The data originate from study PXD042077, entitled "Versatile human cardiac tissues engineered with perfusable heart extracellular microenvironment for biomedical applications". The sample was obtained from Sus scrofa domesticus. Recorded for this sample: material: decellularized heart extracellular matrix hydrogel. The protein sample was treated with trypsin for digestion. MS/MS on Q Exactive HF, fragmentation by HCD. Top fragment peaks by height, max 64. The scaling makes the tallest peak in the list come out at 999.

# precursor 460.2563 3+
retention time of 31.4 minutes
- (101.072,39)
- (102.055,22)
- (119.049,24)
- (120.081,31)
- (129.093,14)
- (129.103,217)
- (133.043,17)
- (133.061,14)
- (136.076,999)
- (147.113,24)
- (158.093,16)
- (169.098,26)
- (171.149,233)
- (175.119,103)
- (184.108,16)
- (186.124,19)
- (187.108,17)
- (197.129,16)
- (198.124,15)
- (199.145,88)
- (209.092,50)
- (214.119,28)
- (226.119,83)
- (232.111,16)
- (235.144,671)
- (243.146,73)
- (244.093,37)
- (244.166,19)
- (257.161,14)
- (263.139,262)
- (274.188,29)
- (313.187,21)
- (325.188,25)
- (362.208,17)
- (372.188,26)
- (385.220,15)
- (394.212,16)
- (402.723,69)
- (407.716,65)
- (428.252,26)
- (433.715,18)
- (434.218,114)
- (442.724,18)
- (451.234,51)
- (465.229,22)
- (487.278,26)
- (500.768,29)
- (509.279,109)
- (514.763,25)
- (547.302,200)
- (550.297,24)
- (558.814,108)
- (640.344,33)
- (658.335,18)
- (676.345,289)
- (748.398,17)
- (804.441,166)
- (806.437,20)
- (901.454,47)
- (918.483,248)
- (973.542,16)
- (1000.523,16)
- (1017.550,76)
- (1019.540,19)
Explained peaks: 175.119: y(1) | 274.188: y(2) | 434.218: y(3) | 547.302: y(4) | 676.345: y(5) | 804.441: y(6) | 402.723: y(6)++ | 918.483: y(7) | 1017.550: y(8) | 509.279: y(8)++ | 558.814: y(9)++ | 640.344: y(10)++ | 263.139: b(2) | 362.208: b(3) | 158.093: y(1)-NH3 | 257.161: y(2)-NH3 | 658.335: y(5)-H2O | 394.212: y(6)-NH3++ | 901.454: y(7)-NH3 | 451.234: y(7)-NH3++ | 1000.523: y(8)-NH3 | 500.768: y(8)-NH3++ | 550.297: y(9)-NH3++ | 235.144: a(2) | 171.149: internal-VV-CO | 186.124: internal-VN-CO | 199.145: internal-VV | 214.119: internal-VN | 243.146: internal-NK | 313.187: internal-VVN | 372.188: internal-NKE | 102.055: immonium E | 133.043: immonium C(cam) | 136.076: immonium Y
Peptide matches:
#1 VYVVNKEIC(+57.02)VR (99%)
Mods: carbamidomethylation on C9 | Chemical formula: C61H103N17O17S | Monoisotopic mass: 1377.7439 Da | Precursor mass error: +2.3 ppm | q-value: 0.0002 | Neutral mass: 1377.747 Da